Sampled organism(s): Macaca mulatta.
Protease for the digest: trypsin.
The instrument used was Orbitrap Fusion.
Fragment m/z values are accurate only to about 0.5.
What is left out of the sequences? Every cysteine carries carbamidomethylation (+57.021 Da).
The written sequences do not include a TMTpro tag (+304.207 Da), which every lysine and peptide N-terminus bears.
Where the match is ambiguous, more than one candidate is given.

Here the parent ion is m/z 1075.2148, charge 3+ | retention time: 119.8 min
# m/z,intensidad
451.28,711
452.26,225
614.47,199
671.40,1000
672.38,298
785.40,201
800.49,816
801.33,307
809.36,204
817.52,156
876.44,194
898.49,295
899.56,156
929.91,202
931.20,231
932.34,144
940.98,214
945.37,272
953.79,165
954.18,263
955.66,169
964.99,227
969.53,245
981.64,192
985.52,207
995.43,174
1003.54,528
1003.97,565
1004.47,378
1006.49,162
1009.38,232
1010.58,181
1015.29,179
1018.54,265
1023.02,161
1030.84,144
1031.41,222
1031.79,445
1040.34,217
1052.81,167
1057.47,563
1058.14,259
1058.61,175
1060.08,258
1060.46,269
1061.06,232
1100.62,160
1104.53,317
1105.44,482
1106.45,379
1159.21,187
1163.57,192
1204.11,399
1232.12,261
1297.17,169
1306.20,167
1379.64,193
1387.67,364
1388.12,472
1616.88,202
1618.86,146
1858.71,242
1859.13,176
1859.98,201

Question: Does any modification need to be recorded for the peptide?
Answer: None.

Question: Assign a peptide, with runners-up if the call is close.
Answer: FFSVLTTNTDGEIEFISSMEGYK (confidence 0.99)

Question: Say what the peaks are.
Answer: {"y1": 451.28, "y2": 614.47, "y3": 671.40, "y3 isotope": 672.38, "b4": 785.40, "y4": 800.49, "y4 isotope": 801.33, "b12 2+": 809.36, "b5": 898.49, "b5 isotope": 899.56, "b14 2+": 929.91, "b6-H2O": 981.64, "b15 2+": 1003.97, "y6": 1018.54, "b16 2+": 1060.46, "b7": 1100.62, "y7": 1105.44, "y7 isotope": 1106.45, "y18 2+": 1163.57, "b12": 1616.88}

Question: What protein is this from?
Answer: folate gamma-glutamyl hydrolase (GGH, F7E4X1), residues 213 to 235 (shared; other genes: 1).

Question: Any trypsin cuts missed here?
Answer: Zero missed sites.

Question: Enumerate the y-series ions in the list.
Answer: y1, y2, y3, y4, y6, y7 and y18.

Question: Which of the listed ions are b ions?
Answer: b4, b5, b7, b12, b14, b15 and b16.